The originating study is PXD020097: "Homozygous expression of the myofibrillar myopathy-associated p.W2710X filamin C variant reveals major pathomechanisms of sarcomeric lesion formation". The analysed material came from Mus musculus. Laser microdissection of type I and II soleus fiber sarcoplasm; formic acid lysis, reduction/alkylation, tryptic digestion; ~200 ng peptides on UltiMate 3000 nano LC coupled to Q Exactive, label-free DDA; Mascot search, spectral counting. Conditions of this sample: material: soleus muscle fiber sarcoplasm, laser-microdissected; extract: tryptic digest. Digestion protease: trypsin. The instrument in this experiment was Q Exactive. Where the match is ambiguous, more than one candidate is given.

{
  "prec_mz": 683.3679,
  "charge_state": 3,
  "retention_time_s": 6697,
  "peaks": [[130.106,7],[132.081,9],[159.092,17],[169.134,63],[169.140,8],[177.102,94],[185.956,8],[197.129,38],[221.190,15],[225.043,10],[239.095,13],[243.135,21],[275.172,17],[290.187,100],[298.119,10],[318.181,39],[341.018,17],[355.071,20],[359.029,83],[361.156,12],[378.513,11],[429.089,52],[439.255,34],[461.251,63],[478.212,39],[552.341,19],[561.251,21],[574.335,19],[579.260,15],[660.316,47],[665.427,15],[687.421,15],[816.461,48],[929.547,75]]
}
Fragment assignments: 159.092 immonium W, 169.134 int PV-CO, 177.102 a1, 197.129 int PV, 243.135 int IE, 275.172 y2, 290.187 a2, 318.181 b2, 361.156 int C(+57.02)TV, 439.255 int PVIE, 461.251 y3, 478.212 b3, 552.341 int PVIEI, 561.251 b4-H2O, 574.335 y4, 579.260 b4, 660.316 b5-H2O, 665.427 int PVIEII, 687.421 y5, 816.461 y6, 929.547 y7
Rank 1: (+57.02)-FLC(+57.02)TVSGTPVIEIIWQK
Assignment confidence: 75%
Could also be: another sequence or form 25%
Measured neutral mass: 2047.082 Da